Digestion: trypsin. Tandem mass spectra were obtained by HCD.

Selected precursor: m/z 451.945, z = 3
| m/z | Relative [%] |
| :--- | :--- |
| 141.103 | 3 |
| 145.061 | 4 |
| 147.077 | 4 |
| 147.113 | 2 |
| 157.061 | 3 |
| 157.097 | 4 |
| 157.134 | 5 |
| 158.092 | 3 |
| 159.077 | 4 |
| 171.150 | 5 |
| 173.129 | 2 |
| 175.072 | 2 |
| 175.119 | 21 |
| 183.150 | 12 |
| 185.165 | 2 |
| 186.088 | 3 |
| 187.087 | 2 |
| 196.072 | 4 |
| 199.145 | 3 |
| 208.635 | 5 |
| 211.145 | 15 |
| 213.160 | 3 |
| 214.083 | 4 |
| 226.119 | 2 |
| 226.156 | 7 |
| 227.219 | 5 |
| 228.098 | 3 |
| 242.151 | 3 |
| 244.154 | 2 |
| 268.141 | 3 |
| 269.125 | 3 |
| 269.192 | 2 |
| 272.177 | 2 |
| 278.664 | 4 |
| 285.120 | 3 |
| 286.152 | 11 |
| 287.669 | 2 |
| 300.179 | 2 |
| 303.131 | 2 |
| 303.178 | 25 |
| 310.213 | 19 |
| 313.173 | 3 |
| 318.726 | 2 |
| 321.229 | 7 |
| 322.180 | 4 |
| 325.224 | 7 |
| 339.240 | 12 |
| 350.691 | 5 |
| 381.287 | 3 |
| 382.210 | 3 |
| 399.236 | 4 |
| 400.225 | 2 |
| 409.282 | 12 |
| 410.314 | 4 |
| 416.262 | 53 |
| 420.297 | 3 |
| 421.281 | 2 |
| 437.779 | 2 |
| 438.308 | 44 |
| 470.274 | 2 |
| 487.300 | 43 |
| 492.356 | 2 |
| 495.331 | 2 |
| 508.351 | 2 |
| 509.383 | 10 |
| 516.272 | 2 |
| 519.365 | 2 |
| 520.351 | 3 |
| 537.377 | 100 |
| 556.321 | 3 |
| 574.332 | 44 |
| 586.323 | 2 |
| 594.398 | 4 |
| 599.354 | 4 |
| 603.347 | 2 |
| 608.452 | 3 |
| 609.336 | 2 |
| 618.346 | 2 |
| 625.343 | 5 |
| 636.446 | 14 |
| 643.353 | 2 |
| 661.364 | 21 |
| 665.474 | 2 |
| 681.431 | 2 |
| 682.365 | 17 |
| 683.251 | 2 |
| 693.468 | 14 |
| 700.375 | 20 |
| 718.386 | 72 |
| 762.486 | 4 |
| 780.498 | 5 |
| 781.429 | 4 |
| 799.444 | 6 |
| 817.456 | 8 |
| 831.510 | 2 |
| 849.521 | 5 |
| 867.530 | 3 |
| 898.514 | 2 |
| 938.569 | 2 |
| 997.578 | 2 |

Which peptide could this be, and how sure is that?
KPIVVVGSSALQR
P(correct): 99%

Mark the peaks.
145.061 -> int GS, 147.077 -> int SS-28, 157.061 -> int SS-18, 157.097 -> int VG, 158.092 -> y1-17, 159.077 -> int SA, 171.150 -> int VV-28, 175.072 -> int SS, 175.119 -> y1, 185.165 -> int IV-28, 199.145 -> int VV, 208.635 -> y3^2, 211.145 -> b4-17^2, 213.160 -> int IV, 226.156 -> b2, 242.151 -> int LQ, 244.154 -> y4^2, 269.192 -> b5^2, 278.664 -> y5-18^2, 286.152 -> y2-17, 287.669 -> y5^2, 303.131 -> int GSSA, 303.178 -> y2, 310.213 -> b6-17^2, 318.726 -> b6^2, 321.229 -> b3-18, 322.180 -> y6-18^2, 339.240 -> b3, 350.691 -> y7-18^2, 399.236 -> y3-17, 400.225 -> y8-18^2, 409.282 -> int PIVV, 410.314 -> a4, 416.262 -> y3, 420.297 -> b4-18, 421.281 -> b4-17, 438.308 -> b4, 470.274 -> y4-17, 487.300 -> y4, 508.351 -> int PIVVV, 509.383 -> a5, 519.365 -> b5-18, 520.351 -> b5-17, 537.377 -> b5, 556.321 -> y5-18, 574.332 -> y5, 608.452 -> a6, 636.446 -> b6, 643.353 -> y6-18, 661.364 -> y6, 665.474 -> a7, 693.468 -> b7, 700.375 -> y7-18, 718.386 -> y7, 762.486 -> b8-18, 780.498 -> b8, 799.444 -> y8-18, 817.456 -> y8, 849.521 -> b9-18, 867.530 -> b9, 898.514 -> y9-18, 938.569 -> b10, 997.578 -> y10-18